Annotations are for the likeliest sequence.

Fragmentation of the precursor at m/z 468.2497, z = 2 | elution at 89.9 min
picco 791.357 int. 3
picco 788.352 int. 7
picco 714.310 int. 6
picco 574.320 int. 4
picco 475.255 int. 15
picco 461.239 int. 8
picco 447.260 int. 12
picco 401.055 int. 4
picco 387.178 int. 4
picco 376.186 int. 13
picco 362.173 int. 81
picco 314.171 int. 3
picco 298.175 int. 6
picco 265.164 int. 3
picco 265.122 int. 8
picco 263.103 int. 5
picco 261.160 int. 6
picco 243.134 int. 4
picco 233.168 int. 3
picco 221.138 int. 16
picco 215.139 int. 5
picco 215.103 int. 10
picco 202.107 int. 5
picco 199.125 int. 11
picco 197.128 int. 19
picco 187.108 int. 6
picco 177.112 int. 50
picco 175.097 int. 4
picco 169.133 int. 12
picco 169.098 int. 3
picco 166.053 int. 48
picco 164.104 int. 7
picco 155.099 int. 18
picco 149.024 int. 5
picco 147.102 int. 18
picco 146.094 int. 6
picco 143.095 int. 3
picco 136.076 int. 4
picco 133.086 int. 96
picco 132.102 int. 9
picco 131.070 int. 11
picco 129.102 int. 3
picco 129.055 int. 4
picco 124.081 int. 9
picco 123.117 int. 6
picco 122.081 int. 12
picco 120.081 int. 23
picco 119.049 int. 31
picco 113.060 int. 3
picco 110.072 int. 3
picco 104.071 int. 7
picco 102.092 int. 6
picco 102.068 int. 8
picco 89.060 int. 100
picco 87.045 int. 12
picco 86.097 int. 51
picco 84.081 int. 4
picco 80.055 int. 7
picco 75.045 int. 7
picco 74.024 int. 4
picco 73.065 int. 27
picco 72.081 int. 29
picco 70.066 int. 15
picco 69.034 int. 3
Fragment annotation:
166.053,y1+
265.122,y2+
461.239,y4+
215.103,b2+
362.173,b3+
475.255,b4+
574.320,b5+
298.175,y3-CH4SO+
187.108,a2+
447.260,a4+
376.186,internal-DFL
70.066,imm. P
72.081,imm. V
86.097,imm. L/I
120.081,imm. F
Call: VDFLVPVM(ox)
How sure: 98%
Mods: oxidation on M8
Formula: C44H70N8O12S
Calculated monoisotopic mass: 934.4834 Da
Mass error: +1.6 ppm
Intensity explained: 35%
Taxon: Homo sapiens

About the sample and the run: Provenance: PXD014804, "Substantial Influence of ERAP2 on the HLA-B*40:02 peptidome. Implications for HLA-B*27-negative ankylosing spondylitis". Sample organism: Homo sapiens. No protease step here; the peptides were measured undigested. Acquisition details: instrument Q Exactive, fragmentation HCD.